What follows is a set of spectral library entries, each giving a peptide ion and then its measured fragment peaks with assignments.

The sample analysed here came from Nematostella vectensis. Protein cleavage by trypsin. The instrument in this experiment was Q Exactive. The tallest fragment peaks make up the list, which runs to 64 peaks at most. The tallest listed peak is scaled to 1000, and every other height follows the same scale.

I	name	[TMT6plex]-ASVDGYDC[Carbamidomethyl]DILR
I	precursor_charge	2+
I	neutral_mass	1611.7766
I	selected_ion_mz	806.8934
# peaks
110.071 = 67; 112.087 = 88 (Imm-R-NH3); 115.086 = 52; 116.070 = 84; 133.042 = 86 (Imm-C(cam)); 136.075 = 234 (Imm-Y); 140.046 = 128; 156.112 = 83; 158.092 = 137 (y1-NH3); 175.118 = 1000 (y1)
176.159 = 142; 188.159 = 137; 199.179 = 37 (internal-IL-CO); 227.174 = 37 (internal-IL); 230.169 = 981 (cleaved tag); 248.180 = 46; 271.175 = 199 (y2-NH3); 273.211 = 339 (a1); 276.063 = 141 (internal-DC[Carbamidomethyl]); 288.201 = 159 (y2)
301.206 = 395 (b1); 336.117 = 43 (internal-DGY); 359.211 = 56; 360.243 = 79 (a2); 376.274 = 61; 388.237 = 330 (b2); 389.147 = 77 (internal-C[Carbamidomethyl]DI); 391.090 = 112 (internal-DC[Carbamidomethyl]D); 401.285 = 744 (y3); 446.243 = 50
459.310 = 96 (a3); 487.305 = 193 (b3); 504.331 = 53; 516.311 = 37 (y4); 530.347 = 40; 599.154 = 46; 602.331 = 707 (b4); 618.316 = 51; 638.838 = 48; 659.355 = 186 (b5)
676.340 = 508 (y5); 715.383 = 48; 761.887 = 38; 791.369 = 50 (y6); 794.419 = 63 (a6); 822.414 = 139 (b6); 937.441 = 251 (b7); 1011.450 = 458 (y8); 1089.613 = 60; 1126.482 = 56 (y9)
1127.482 = 141; 1195.481 = 37; 1212.498 = 274 (b9); 1213.501 = 600; 1226.551 = 77; 1312.575 = 44 (y11); 1313.579 = 270; 1326.585 = 116; 1384.616 = 167; 1437.625 = 39
1438.628 = 196; 1454.660 = 44; 1455.651 = 513; 1595.771 = 116
$$$$
Posterior probability: 0.99

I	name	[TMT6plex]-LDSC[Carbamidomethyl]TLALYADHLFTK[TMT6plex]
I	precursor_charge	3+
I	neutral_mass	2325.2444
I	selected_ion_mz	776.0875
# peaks
110.071 = 1000 (Imm-H); 136.075 = 322 (Imm-Y); 176.159 = 35; 185.127 = 22 (internal-LA); 188.159 = 23; 223.154 = 99 (internal-HL-CO); 225.097 = 99 (internal-DH-CO); 230.169 = 266 (cleaved tag); 236.065 = 33; 249.158 = 33 (internal-LY-CO)
251.149 = 118 (internal-HL); 253.092 = 130 (internal-DH); 277.153 = 26 (internal-LY); 296.133 = 23; 306.118 = 23; 315.257 = 32 (a1); 324.128 = 72 (internal-ADH); 343.252 = 53 (b1); 350.133 = 45 (internal-YAD); 366.175 = 44 (internal-DHL)
376.274 = 227 (y1); 437.212 = 23 (internal-ADHL); 458.279 = 133 (b2); 459.196 = 34; 467.261 = 22; 477.321 = 379 (y2); 487.191 = 27 (internal-YADH); 495.283 = 22 (y6++); 545.309 = 38 (b3); 572.279 = 24
600.274 = 31; 606.378 = 31 (y3-H2O); 614.331 = 33; 624.388 = 844 (y3); 677.345 = 23 (a4); 697.368 = 84; 705.340 = 76 (b4); 715.378 = 103; 737.471 = 435 (y4); 759.405 = 23
762.358 = 28; 778.392 = 38 (a5); 788.376 = 134 (b5-H2O); 806.387 = 326 (b5); 856.521 = 24 (y5-H2O); 874.530 = 227 (y5); 901.460 = 183 (b6-H2O); 919.470 = 320 (b6); 962.512 = 28 (a7); 989.558 = 83 (y6)
990.505 = 628 (b7); 1060.593 = 105 (y7); 1103.591 = 277 (b8); 1223.656 = 92 (y8); 1266.653 = 75 (b9); 1336.738 = 36 (y9); 1337.691 = 47 (b10); 1407.775 = 30 (y10); 1452.717 = 194 (b11); 1561.779 = 57 (a12)
1589.774 = 81 (b12); 1702.857 = 30 (b13); 1781.943 = 44 (y13); 2169.113 = 36
$$$$
Posterior probability: 0.99

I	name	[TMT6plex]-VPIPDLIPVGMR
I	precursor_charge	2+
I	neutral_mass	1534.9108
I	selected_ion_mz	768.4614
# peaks
112.087 = 24 (Imm-R-NH3); 115.086 = 15; 120.080 = 16; 158.091 = 32 (y1-NH3); 169.133 = 24 (internal-PV-CO); 175.118 = 136 (y1); 176.159 = 132; 183.148 = 120 (internal-PI-CO); 188.159 = 52; 197.127 = 23 (internal-PV)
211.143 = 49 (internal-PI); 213.086 = 49 (internal-PD); 229.165 = 25; 229.184 = 25; 230.169 = 1000 (cleaved tag); 254.148 = 36 (internal-PVG); 272.170 = 34; 300.238 = 16; 301.242 = 645 (a1); 315.257 = 29
326.169 = 121 (internal-IPD); 328.233 = 16; 329.237 = 688 (b1); 343.252 = 40; 346.152 = 37 (y3-NH3); 363.179 = 22 (y3); 385.188 = 20 (internal-PVGM); 411.258 = 34; 423.222 = 20 (internal-PIPD); 426.289 = 54 (b2)
434.774 = 30; 439.253 = 56 (internal-IPDL); 471.310 = 39; 473.326 = 19; 499.269 = 44; 511.378 = 48 (a3); 529.352 = 20; 536.305 = 46 (internal-PIPDL); 539.372 = 86 (b3); 542.273 = 119 (y5-NH3)
559.299 = 147 (y5); 621.394 = 17; 649.388 = 34 (internal-PIPDLI); 672.383 = 32 (y6); 751.450 = 90 (b5); 755.454 = 21; 785.465 = 382 (y7); 864.534 = 61 (b6); 868.541 = 15; 900.491 = 24 (y8)
939.577 = 44; 952.588 = 25; 977.619 = 41 (b7); 997.544 = 258 (y9); 1052.661 = 24; 1065.672 = 21; 1110.629 = 26 (y10); 1151.731 = 19; 1193.730 = 41; 1207.681 = 906 (y11)
1306.738 = 36; 1360.754 = 18; 1377.833 = 43; 1378.777 = 187
$$$$
Posterior probability: 0.99